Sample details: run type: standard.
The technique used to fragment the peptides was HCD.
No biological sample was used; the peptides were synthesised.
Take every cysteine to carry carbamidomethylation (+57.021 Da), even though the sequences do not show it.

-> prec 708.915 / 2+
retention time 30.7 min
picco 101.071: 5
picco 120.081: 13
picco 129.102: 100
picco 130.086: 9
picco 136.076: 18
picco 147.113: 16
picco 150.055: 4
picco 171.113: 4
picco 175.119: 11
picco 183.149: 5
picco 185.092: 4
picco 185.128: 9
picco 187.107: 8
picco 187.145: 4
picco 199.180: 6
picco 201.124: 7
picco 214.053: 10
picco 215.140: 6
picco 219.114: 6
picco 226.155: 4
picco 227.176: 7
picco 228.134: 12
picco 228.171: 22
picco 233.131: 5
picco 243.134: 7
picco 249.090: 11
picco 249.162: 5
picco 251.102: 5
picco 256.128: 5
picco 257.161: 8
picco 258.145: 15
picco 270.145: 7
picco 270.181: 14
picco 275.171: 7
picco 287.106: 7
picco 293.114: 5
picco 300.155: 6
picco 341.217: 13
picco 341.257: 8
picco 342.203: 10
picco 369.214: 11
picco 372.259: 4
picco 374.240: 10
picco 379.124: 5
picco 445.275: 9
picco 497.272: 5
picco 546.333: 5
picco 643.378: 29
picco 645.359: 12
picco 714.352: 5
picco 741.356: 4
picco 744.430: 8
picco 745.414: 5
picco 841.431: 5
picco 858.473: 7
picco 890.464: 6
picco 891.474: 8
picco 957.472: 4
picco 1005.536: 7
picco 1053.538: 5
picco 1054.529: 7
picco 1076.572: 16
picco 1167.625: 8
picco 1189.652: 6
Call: VKIAFNTPTAVQK (confidence 0.99)
Mods: none
Monoisotopic mass: 1415.8136 Da
Explained intensity: 54%
Cleavages seen: 11 of 12
Precursor neutral mass: 1415.815 Da
Stretches of unproven order: V1-K2
Ion assignments:
picco 101.071: 5 (imm. Q)
picco 120.081: 13 (imm. F)
picco 129.102: 100 (y1-H2O)
picco 130.086: 9 (y1-NH3)
picco 136.076: 18 (unknown)
picco 147.113: 16 (y1)
picco 150.055: 4 (unknown)
picco 171.113: 4 (unknown)
picco 175.119: 11 (unknown)
picco 183.149: 5 (unknown)
picco 185.092: 4 (unknown)
picco 185.128: 9 (unknown)
picco 187.107: 8 (unknown)
picco 187.145: 4 (unknown)
picco 199.180: 6 (unknown)
picco 201.124: 7 (unknown)
picco 214.053: 10 (unknown)
picco 215.140: 6 (unknown)
picco 219.114: 6 (unknown)
picco 226.155: 4 (unknown)
picco 227.176: 7 (unknown)
picco 228.134: 12 (unknown)
picco 228.171: 22 (b2)
picco 233.131: 5 (unknown)
picco 243.134: 7 (unknown)
picco 249.090: 11 (unknown)
picco 249.162: 5 (unknown)
picco 251.102: 5 (unknown)
picco 256.128: 5 (unknown)
picco 257.161: 8 (y2-H2O)
picco 258.145: 15 (y2-NH3)
picco 270.145: 7 (int. PTA)
picco 270.181: 14 (unknown)
picco 275.171: 7 (y2)
picco 287.106: 7 (unknown)
picco 293.114: 5 (unknown)
picco 300.155: 6 (int. TPT)
picco 341.217: 13 (unknown)
picco 341.257: 8 (b3)
picco 342.203: 10 (unknown)
picco 369.214: 11 (int. PTAV)
picco 372.259: 4 (unknown)
picco 374.240: 10 (y3)
picco 379.124: 5 (unknown)
picco 445.275: 9 (y4)
picco 497.272: 5 (int. PTAVQ)
picco 546.333: 5 (y5)
picco 643.378: 29 (y6)
picco 645.359: 12 (unknown)
picco 714.352: 5 (unknown)
picco 741.356: 4 (unknown)
picco 744.430: 8 (y7)
picco 745.414: 5 (unknown)
picco 841.431: 5 (y8-NH3)
picco 858.473: 7 (y8)
picco 890.464: 6 (unknown)
picco 891.474: 8 (unknown)
picco 957.472: 4 (unknown)
picco 1005.536: 7 (y9)
picco 1053.538: 5 (unknown)
picco 1054.529: 7 (unknown)
picco 1076.572: 16 (y10)
picco 1167.625: 8 (unknown)
picco 1189.652: 6 (y11)